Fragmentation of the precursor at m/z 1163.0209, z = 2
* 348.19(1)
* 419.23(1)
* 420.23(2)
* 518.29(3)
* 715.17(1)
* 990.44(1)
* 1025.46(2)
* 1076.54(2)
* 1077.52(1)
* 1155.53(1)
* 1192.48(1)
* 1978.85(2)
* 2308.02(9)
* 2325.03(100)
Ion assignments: 1192.48 is y10 | 348.19 is b3 | 419.23 is b4 | 518.29 is b5 | 1076.54 is b11 | 2325.03 is p
Suggested sequence: LYAAVGSNSNVGENGMENEVDR - possible, 60%
Precursor neutral mass: 2324.027 Da

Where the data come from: The sample originates from Caulobacter vibrioides NA1000. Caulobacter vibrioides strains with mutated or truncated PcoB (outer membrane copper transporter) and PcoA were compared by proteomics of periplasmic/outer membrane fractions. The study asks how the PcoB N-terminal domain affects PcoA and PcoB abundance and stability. The sample: strain: NA1000; medium: PYE. The protein sample was treated with trypsin for digestion. Note that the instrument was timsTOF Pro.